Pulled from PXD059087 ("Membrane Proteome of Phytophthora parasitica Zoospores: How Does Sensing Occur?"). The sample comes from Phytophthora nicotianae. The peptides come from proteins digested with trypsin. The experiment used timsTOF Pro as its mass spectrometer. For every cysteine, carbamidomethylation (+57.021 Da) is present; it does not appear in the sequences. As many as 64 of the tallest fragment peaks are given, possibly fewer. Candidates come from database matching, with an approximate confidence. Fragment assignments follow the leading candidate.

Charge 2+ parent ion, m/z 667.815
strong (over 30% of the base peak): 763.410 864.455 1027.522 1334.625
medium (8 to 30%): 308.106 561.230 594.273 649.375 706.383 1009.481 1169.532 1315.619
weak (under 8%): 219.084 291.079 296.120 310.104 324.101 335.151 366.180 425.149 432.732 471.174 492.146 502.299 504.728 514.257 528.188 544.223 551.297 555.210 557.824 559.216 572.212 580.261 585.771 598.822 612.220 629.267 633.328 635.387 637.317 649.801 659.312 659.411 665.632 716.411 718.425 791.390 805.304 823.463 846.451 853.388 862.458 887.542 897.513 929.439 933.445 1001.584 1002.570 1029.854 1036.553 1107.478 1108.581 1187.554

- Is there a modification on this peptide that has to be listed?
  No modification to report.

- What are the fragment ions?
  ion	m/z
b2	308.106
int(CY)	324.101
int(CYT)	425.149
y8²⁺	432.732
b3	471.174
y4	502.299
y9²⁺	514.257
a4	544.223
b4	572.212
y10-NH3²⁺	585.771
y10²⁺	594.273
y5	649.375
precursor-NH3²⁺	659.312
y6	706.383
y7	763.410
y8-H2O	846.451
y8	864.455
y9	1027.522
y10-H2O	1169.532
y10	1187.554
precursor	1334.625

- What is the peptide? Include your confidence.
  FCYTGGFVEVR - 99%

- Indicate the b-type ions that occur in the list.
  b2, b3 and b4.

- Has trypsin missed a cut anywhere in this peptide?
  No missed cleavages.

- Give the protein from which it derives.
  1,3-beta-glucan synthase (L914_15783, W2MQK8), residues 155 to 165; number of other genes with the same peptide: 2.

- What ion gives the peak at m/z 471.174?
  At m/z 471.174: b3, corresponding to the first 3 residues (FCY), charge 1+.